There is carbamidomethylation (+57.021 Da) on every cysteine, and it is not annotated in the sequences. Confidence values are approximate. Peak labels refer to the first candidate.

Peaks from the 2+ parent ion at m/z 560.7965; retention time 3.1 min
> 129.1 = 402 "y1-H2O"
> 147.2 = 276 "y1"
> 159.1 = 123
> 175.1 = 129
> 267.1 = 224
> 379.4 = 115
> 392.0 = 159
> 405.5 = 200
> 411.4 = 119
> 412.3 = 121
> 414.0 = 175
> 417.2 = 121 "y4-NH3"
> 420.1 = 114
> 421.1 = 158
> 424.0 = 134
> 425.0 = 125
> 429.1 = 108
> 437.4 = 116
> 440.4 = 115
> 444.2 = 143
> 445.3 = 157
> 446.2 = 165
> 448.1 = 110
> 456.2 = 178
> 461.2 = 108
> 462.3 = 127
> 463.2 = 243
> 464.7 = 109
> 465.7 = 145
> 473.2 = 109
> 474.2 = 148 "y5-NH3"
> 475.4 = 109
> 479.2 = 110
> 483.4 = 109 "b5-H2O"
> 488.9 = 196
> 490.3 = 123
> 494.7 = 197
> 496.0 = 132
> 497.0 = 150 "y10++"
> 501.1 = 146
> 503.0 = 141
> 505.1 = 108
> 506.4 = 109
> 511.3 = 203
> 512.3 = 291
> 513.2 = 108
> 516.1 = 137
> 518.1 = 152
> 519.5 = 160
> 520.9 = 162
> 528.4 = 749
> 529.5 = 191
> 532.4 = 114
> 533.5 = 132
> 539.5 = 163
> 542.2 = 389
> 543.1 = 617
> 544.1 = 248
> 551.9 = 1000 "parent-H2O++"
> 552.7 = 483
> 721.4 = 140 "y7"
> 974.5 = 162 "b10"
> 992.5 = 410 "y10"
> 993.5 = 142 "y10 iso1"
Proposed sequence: KGTLTEGGTQ[Deamidated]K
P(correct): 0.90
Competing matches: none close
Formula: C46H81N13O19 | Calculated monoisotopic mass: 1119.5772 Da | Bonds covered: 3 of 10 | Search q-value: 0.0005 | Source protein: Coagulation factor V (F5, P12259) | Position in protein: 195-205 | Taxon: Homo sapiens | Precursor neutral mass: 1119.578 Da

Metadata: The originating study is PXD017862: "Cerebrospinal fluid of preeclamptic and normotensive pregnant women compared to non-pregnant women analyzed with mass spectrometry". Source organism: Homo sapiens. Sample conditions: material: cerebrospinal fluid; clinical group: non-pregnant. The protease here was trypsin. Precursors were fragmented using HCD; instrument: Orbitrap Fusion Lumos. MS2 resolution: low (0.5 m/z tolerance).